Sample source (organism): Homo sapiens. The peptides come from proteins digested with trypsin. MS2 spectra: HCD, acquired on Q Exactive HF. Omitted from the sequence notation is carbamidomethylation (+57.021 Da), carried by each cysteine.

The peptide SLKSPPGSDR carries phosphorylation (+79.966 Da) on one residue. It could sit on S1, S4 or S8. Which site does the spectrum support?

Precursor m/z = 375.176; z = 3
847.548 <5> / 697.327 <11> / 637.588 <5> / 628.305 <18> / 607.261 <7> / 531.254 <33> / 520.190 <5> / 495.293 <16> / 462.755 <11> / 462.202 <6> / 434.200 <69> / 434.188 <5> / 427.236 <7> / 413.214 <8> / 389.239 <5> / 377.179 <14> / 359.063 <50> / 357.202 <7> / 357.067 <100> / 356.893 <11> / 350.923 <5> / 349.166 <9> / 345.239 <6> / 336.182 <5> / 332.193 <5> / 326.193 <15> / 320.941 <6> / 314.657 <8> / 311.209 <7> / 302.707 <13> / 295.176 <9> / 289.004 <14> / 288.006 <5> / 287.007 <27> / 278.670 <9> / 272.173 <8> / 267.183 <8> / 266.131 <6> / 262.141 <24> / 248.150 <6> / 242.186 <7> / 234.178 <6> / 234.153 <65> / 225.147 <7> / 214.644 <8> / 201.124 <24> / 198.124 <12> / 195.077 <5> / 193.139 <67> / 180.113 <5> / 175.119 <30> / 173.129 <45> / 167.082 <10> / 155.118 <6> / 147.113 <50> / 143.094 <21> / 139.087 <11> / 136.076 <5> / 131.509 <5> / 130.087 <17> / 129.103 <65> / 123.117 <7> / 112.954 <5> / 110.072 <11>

It is on S4, making the peptide SLKS(ph)PPGSDR. b2 at 201.124 and y8^2+ at 462.202 will fit S4 but will not fit S1. y4 at 434.200, y5 at 531.254 and y6 at 628.305 will fit S4 but will not fit S8.

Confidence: 0.99
Interpreted peaks:
175.119  y1
377.179  y3
434.200  y4
531.254  y5
266.131  y5^2+
628.305  y6
314.657  y6^2+
462.202  y8^2+
201.124  b2
697.327  y7-98
349.166  y7-98^2+
413.214  y8-98^2+
311.209  b3-18
495.293  b5-98
248.150  b5-98^2+
173.129  a2